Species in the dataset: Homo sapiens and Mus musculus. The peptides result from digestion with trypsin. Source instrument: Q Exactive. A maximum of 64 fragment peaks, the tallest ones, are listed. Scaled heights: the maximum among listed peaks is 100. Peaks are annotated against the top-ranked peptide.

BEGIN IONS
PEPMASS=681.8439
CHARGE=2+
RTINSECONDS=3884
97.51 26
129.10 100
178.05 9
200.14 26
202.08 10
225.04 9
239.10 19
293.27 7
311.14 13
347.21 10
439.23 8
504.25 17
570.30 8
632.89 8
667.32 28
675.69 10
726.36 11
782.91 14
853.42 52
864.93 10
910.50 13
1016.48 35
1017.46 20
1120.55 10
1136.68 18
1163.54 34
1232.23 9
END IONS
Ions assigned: b2 (200.14), internal-GSG (202.08), b3 (347.21), internal-KFY (439.23), y5 (504.25), y6 (667.32), y8 (853.42), y9 (1016.48), y10 (1163.54)
Sequence: AKFYSVYGSGQR
Match confidence: 0.90
Runners-up: n/a
Modified residues: none
Formula: C62H91N17O18
Monoisotopic mass: 1361.6728 Da
Matched intensity: 41%
Bonds covered: 5 of 11
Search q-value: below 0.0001
Taxon: Homo sapiens
Observed mass: 1361.673 Da